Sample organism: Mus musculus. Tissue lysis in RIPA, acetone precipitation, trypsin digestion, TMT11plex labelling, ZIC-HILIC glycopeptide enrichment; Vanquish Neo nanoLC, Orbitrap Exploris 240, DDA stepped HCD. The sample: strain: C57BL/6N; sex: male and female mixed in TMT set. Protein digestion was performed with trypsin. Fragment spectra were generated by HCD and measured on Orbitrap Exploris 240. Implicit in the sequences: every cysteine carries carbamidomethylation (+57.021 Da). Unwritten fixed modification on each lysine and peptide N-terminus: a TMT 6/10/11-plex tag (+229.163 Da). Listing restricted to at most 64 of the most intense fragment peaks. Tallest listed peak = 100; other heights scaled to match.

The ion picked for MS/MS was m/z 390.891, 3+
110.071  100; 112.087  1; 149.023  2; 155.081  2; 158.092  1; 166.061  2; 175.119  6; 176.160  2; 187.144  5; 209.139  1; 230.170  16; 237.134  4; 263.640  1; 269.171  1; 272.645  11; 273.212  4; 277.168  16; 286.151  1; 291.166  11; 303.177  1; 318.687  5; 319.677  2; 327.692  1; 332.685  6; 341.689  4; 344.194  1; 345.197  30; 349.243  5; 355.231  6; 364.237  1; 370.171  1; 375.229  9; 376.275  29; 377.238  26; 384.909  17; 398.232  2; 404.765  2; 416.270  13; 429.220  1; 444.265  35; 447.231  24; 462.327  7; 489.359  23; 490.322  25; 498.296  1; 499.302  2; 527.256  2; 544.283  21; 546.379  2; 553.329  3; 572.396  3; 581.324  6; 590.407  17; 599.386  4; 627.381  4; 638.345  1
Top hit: FLHPGSQR 0.99
Mods: only the fixed ones | Molecular formula: C50[13C]4H84N15[15N]O13 | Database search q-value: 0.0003 | Residues the ladder does not order: G5-S6
Ions assigned:
110.07: H immonium
112.09: R-NH3 immonium
155.08: internal PG
158.09: y1-NH3
175.12: y1
230.17: intact tag
263.64: y5-H2O++
272.65: y5++
286.15: y2-NH3
303.18: y2
349.24: a1
370.17: internal PGSQ
377.24: b1
429.22: y4-H2O
447.23: y4
462.33: a2
490.32: b2
527.26: y5-NH3
544.28: y5
599.39: a3
627.38: b3